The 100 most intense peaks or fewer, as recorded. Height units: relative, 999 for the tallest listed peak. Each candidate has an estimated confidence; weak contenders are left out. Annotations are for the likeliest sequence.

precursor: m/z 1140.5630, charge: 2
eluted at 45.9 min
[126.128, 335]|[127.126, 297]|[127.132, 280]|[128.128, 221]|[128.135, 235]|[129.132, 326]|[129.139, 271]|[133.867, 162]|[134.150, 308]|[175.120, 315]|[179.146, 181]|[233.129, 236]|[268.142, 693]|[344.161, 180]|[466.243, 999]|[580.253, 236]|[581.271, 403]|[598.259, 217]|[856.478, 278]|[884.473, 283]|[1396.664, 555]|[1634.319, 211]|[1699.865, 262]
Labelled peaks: 175.12 [y(1)], 268.14 [b(2)], 466.24 [y(4)], 581.27 [y(5)], 598.26 [b(5)-NH3], 856.48 [a(8)], 884.47 [b(8)], 1396.66 [y(13)], 1699.87 [b(16)]
Best hit: Q(-17.03)RPYSVAVPAFSQGLDDYGAR (0.35) or other (0.65)

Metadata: The analysed material came from Mus musculus. Experimental condition: material: medial prefrontal cortex. The peptides result from digestion with trypsin. MS/MS acquired on Orbitrap Fusion Lumos.